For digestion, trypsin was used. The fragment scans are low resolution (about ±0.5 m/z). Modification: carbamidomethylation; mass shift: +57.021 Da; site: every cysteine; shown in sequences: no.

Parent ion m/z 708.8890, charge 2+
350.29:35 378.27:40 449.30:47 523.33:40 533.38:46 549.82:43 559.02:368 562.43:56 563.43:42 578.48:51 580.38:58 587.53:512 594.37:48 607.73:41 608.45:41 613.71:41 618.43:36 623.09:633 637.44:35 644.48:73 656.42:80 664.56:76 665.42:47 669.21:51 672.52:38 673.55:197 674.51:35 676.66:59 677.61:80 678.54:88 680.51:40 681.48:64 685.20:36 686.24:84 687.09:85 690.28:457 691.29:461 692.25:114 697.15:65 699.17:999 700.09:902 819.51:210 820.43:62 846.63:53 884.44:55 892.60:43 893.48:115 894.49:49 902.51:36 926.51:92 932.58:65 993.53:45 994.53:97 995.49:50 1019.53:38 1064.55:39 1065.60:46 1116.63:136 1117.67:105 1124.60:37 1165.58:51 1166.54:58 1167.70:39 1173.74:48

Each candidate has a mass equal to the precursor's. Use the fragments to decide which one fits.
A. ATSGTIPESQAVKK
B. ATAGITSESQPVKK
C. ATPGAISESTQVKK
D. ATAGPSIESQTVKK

Option D. b and y ions matched in the spectrum: 2 for A, 8 for B, 5 for C and 10 for D.

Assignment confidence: 0.99
Matched peaks: {"690.28": "y6", "819.51": "y7", "932.58": "y8", "1019.53": "y9", "1116.63": "y10", "559.02": "y10 2+", "1173.74": "y11", "587.53": "y11 2+", "623.09": "y12 2+", "672.52": "y6-H2O", "580.38": "b7-H2O", "1124.60": "b12-H2O", "673.55": "y13 2+ or y6-NH3", "820.43": "y7 M+1", "1117.67": "y10 M+1"}